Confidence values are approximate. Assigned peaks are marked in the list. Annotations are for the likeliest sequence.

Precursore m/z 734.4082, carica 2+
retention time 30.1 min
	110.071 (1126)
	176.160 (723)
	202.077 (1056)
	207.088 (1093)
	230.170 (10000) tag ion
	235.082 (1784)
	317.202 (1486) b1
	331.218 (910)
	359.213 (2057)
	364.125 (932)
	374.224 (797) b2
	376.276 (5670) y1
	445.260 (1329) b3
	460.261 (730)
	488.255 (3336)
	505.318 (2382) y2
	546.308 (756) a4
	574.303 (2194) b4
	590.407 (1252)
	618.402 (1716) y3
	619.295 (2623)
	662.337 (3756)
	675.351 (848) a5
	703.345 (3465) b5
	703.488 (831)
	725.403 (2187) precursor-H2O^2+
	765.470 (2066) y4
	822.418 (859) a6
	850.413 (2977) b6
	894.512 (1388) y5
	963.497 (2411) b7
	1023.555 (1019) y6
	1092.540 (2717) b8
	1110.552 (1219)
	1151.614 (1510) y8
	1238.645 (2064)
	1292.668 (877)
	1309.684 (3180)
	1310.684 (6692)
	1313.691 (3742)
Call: [TMT6plex]-SGAEEFLEK[TMT6plex], 99%
Chemical formula: C60[13C]8H108N12[15N]2O21 | Theoretical neutral mass: 1466.8023 Da | Neutral mass: 1466.802 Da | Cleavage: one end was not made by the enzyme

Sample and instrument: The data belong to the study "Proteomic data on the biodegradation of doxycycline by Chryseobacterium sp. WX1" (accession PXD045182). Sample origin: Chryseobacterium sp. P567. The digest was prepared with trypsin. The instrument was Orbitrap Exploris 480, and the fragmentation method was HCD.